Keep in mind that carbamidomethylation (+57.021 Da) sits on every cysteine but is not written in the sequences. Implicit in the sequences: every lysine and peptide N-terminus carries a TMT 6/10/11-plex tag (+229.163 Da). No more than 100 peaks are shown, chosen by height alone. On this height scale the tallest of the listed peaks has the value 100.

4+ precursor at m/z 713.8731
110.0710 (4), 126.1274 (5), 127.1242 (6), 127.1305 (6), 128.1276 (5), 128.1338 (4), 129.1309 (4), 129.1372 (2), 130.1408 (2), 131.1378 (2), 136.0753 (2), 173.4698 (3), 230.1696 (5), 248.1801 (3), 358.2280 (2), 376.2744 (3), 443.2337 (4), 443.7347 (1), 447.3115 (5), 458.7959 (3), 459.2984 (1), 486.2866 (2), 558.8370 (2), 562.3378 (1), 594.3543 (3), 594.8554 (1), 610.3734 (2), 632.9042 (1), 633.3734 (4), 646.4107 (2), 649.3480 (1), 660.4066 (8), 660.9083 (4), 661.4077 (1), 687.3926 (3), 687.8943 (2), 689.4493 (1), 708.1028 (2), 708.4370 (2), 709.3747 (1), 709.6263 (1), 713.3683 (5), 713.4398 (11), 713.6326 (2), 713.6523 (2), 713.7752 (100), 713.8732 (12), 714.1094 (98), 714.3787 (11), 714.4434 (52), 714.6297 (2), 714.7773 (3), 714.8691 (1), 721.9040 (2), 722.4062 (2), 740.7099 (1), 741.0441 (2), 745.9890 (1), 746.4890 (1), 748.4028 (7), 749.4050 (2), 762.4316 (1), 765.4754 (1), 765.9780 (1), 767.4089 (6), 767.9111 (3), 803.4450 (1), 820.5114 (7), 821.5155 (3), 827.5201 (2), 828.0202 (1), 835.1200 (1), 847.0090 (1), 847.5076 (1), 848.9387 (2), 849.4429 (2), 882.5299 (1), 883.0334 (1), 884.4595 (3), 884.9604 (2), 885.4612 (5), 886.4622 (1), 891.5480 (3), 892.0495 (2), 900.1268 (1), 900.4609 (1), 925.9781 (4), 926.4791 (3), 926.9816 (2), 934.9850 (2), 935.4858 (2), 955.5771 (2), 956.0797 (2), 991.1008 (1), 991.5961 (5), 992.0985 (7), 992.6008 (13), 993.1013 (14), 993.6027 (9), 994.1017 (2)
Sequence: TKLDAEAWCYATVHN[+0.9840]ADAK
Certainty: 99%
Mods: deamidation on N15
Formula: C118[13C]12H201N28[15N]3O38S
Calculated mass: 2851.4783 Da
Error: -5.3 ppm
Explained intensity: 26%
Precursor neutral mass: 2851.463 Da
Stretches of unproven order: T1-D4, A5-E6
Explained peaks: immonium H = 110.0710 | reporter = 126.1274 | reporter = 127.1242 | reporter = 127.1305 | reporter = 128.1276 | reporter = 128.1338 | reporter = 129.1309 | reporter = 129.1372 | reporter = 130.1408 | reporter = 131.1378 | immonium Y = 136.0753 | whole tag = 230.1696 | y1 = 376.2744 | y6 2+ = 443.2337 | y6 2+ isotope = 443.7347 | y2 = 447.3115 | b4 2+ = 458.7959 | b4 2+ isotope = 459.2984 | b6 2+ = 558.8370 | y3 = 562.3378 | b7 2+ = 594.3543 | b7 2+ isotope = 594.8554 | y4 = 633.3734 | b8 2+ = 687.3926 | b8 2+ isotope = 687.8943 | precursor-H2O 4+ = 709.3747 | precursor-NH3 4+ = 709.6263 | precursor 4+ = 713.8732 | b15 3+ = 740.7099 | b15 3+ isotope = 741.0441 | y5 = 748.4028 | y5 isotope = 749.4050 | b9 2+ = 767.4089 | b9 2+ isotope = 767.9111 | b10 2+ = 848.9387 | b10 2+ isotope = 849.4429 | b11 2+ = 884.4595 | b11 2+ isotope = 884.9604 | y6 = 885.4612 | y6 isotope = 886.4622 | b12-H2O 2+ = 925.9781 | b12-H2O 2+ isotope = 926.4791 | b12-H2O 2+ 2nd isotope = 926.9816 | b12 2+ = 934.9850 | b12 2+ isotope = 935.4858

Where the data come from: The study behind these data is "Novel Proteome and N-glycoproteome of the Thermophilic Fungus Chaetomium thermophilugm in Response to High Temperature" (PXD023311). Source organism: Thermochaetoides thermophila. Digestion: trypsin. Recorded with HCD fragmentation (instrument: Q Exactive Plus).